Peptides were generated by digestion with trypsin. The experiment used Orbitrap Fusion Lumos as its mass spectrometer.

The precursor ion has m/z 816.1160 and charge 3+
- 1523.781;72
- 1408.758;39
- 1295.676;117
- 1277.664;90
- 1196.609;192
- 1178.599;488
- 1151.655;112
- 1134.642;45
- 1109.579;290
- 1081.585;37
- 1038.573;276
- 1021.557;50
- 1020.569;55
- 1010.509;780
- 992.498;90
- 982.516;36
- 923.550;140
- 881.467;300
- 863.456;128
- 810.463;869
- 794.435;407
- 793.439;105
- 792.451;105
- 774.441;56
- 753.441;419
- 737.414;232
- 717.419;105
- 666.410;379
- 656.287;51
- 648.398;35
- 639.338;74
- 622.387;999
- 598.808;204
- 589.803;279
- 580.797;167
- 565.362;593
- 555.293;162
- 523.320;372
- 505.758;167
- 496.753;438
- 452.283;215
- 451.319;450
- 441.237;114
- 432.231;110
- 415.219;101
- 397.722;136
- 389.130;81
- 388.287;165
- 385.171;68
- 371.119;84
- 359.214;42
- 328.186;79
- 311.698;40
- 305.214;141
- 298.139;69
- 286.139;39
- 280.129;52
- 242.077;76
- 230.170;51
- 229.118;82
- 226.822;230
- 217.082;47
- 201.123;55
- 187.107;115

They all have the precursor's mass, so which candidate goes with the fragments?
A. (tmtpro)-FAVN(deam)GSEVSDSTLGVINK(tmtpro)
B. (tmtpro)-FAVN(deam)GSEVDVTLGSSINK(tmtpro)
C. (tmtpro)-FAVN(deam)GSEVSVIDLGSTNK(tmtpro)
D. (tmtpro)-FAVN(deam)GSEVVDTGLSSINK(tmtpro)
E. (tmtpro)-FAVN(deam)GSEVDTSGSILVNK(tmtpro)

Choose C, (tmtpro)-FAVN(deam)GSEVSVIDLGSTNK(tmtpro). For the b and y ions, the match counts are 11 for A, 10 for B, 20 for C, 10 for D and 10 for E.

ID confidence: confident
Fragment annotation: {"int(VS)": 187.11, "int(EV-CO)": 201.12, "int(SE)": 217.08, "int(EV)": 229.12, "int(AVN(deam))": 286.14, "cleaved tag": 305.21, "int(VID)": 328.19, "int(N(deam)GSE)": 389.13, "int(EVSV)": 415.22, "y1": 451.32, "b1": 452.28, "b2": 523.32, "y2": 565.36, "b3": 622.39, "y3-H2O": 648.40, "y3": 666.41, "b4": 737.41, "y4": 753.44, "y5-H2O": 792.45, "y5-NH3": 793.44, "b5": 794.44, "y5": 810.46, "b6-H2O": 863.46, "b6": 881.47, "y6": 923.55, "a7": 982.52, "b7-H2O": 992.50, "b7": 1010.51, "y7-H2O": 1020.57, "y7": 1038.57, "a8": 1081.59, "b8": 1109.58, "y8": 1151.66, "b9-H2O": 1178.60, "b9": 1196.61, "b10-H2O": 1277.66, "b10": 1295.68, "b11": 1408.76, "b12": 1523.78}